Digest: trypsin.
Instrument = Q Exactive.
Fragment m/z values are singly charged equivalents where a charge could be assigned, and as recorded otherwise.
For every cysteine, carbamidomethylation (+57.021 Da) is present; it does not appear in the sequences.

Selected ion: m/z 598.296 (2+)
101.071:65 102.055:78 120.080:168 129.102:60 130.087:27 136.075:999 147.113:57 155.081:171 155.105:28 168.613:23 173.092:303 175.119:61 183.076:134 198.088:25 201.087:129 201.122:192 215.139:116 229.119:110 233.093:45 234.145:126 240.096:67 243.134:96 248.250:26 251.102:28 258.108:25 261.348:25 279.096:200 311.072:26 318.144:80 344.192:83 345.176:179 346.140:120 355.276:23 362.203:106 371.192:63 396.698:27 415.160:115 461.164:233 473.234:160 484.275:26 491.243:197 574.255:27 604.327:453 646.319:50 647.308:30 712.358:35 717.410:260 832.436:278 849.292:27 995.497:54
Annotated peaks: 147.11 -> y1+ +K, 234.15 -> y2+ +S, 362.20 -> y3+ +Q, 491.24 -> y4+ +E, 604.33 -> y5+ +I, 717.41 -> y6+ +I, 832.44 -> y7+ +D, 995.50 -> y8+ +Y, 201.09 -> b2+ +EA, 129.10 -> y1-H2O+, 130.09 -> y1-NH3+, 344.19 -> y3-H2O+, 345.18 -> y3-NH3+, 473.23 -> y4-H2O+, 183.08 -> b2-H2O+, 346.14 -> b3-H2O+, 461.16 -> b4-H2O+, 574.26 -> b5-H2O+, 102.06 -> a1+, 173.09 -> a2+, 201.12 -> internal DI-CO, 215.14 -> internal IE-CO, 229.12 -> internal DI, 240.10 -> internal EQ-H2O, 243.13 -> internal IE, 251.10 -> internal YD-CO, 258.11 -> internal EQ, 279.10 -> internal YD, 371.19 -> internal IEQ, 484.28 -> internal IIEQ, 101.07 -> imm(Q), 136.08 -> imm(Y)
Possible peptides:
- EAYDIIEQSK (secure, 99%)
Theoretical neutral mass: 1194.5768 Da
Matched intensity: 84%
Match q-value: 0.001
Precursor neutral mass: 1194.577 Da
Residues whose order the peaks leave open: E1-A2